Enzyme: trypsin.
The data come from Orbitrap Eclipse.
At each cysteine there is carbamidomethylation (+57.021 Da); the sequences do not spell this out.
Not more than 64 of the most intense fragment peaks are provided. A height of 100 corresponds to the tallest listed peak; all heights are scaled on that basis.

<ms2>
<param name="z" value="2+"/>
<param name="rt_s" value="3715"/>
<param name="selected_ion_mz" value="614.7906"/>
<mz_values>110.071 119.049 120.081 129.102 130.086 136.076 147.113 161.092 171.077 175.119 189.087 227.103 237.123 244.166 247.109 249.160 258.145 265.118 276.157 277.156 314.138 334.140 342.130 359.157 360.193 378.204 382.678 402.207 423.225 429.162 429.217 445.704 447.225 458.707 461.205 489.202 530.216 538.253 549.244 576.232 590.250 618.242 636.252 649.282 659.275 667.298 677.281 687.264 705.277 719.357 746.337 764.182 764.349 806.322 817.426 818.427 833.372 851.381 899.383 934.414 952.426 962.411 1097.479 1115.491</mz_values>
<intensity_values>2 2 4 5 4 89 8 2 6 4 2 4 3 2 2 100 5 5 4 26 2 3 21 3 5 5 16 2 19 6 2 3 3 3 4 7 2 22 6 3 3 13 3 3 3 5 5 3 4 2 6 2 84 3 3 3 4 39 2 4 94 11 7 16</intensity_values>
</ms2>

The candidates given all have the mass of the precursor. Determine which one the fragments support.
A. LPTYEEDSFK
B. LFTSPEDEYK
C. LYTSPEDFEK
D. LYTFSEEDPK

LYTSPEDFEK, choice C. The number of matched b and y ions is 2 for A, 2 for B, 12 for C and 7 for D.

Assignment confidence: very strong, 99%
Matched peaks: 120.08 is F immonium, 129.10 is y1-18, 130.09 is y1-17, 136.08 is Y immonium, 147.11 is y1, 161.09 is int. TS-28, 171.08 is int. TS-18, 189.09 is int. TS, 227.10 is int. PE, 237.12 is int. YT-28, 247.11 is int. YT-18, 249.16 is a2, 258.15 is y2-18, 265.12 is int. YT, 276.16 is y2, 277.16 is b2, 314.14 is int. SPE, 342.13 is int. PED, 360.19 is b3-18, 378.20 is b3, 382.68 is y6(2+), 423.23 is y3, 429.16 is int. SPED, 447.23 is b4-18, 489.20 is int. PEDF, 538.25 is y4, 549.24 is y9-18(2+), 618.24 is int. PEDFE, 649.28 is y5-18, 667.30 is y5, 746.34 is y6-18, 764.35 is y6, 833.37 is y7-18, 851.38 is y7, 934.41 is y8-18, 952.43 is y8, 1097.48 is y9-18, 1115.49 is y9